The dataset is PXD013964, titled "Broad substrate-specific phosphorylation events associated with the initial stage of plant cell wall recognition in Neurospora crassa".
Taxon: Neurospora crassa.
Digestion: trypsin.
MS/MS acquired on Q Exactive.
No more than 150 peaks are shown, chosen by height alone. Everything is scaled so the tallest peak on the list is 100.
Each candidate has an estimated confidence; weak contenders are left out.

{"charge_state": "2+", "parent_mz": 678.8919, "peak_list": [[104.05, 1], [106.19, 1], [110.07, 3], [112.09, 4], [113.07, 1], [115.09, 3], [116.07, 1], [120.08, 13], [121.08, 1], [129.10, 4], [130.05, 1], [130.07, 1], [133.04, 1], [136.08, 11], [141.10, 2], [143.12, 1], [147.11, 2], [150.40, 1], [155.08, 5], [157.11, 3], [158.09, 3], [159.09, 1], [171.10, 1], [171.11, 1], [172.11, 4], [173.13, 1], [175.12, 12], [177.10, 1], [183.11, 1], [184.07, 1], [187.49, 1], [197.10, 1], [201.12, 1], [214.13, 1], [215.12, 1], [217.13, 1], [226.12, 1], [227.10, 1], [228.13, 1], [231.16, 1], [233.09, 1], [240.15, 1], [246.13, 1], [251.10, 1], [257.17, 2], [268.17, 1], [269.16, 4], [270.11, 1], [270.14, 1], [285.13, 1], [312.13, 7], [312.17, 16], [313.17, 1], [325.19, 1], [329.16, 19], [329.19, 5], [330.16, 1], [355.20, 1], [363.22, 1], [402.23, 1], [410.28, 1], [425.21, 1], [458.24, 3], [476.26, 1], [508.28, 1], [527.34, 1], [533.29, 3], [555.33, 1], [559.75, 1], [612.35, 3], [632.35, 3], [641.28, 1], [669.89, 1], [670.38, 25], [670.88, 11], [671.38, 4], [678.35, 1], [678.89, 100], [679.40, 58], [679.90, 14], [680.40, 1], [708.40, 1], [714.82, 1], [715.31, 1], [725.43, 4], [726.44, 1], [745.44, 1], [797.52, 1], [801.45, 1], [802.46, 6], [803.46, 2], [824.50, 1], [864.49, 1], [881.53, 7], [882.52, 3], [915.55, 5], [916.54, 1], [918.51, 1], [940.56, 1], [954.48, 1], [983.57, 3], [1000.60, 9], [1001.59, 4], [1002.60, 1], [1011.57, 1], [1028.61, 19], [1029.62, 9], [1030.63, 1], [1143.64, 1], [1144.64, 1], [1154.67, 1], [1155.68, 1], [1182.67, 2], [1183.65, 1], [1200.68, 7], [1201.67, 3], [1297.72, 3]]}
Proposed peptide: RGDIIGIVGFPGR
Match confidence: almost certain, 99%
Calculated mass: 1355.7674 Da
Explained intensity: 74%
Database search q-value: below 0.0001
Species: Neurospora crassa
Measured neutral mass: 1355.769 Da
Assignments: 112.09 -> Imm-R-NH3 | 120.08 -> Imm-F | 121.08 -> Imm-F isotope | 143.12 -> int. IG-CO | 155.08 -> int. PG | 157.11 -> y1-H2O | 158.09 -> y1-NH3 | 171.11 -> int. IG | 175.12 -> y1 | 197.10 -> b2-NH3 | 214.13 -> b2 | 215.12 -> y2-NH3 | 312.13 -> b3-NH3 | 312.17 -> y3-NH3 | 313.17 -> y3-NH3 isotope | 329.16 -> b3 | 329.19 -> y3 | 330.16 -> b3 isotope | 363.22 -> b7++ | 425.21 -> b4-NH3 | 476.26 -> y4 | 533.29 -> y5 | 555.33 -> b5 | 612.35 -> b6 | 632.35 -> y6 | 669.89 -> p-H2O++ | 670.38 -> p-NH3++ | 670.88 -> p-NH3++ isotope | 671.38 -> p-NH3++ 2nd isotope | 678.89 -> p++ | 679.40 -> p++ isotope | 679.90 -> p++ 2nd isotope | 680.40 -> p++ 3rd isotope | 708.40 -> b7-NH3 | 725.43 -> b7 | 726.44 -> b7 isotope | 745.44 -> y7 | 802.46 -> y8 | 803.46 -> y8 isotope | 824.50 -> b8 | 864.49 -> b9-NH3 | 881.53 -> b9 | 882.52 -> b9 isotope | 915.55 -> y9 | 1011.57 -> b10-NH3 | 1182.67 -> b12 | 1183.65 -> y12-NH3 | 1200.68 -> y12 | 1201.67 -> y12 isotope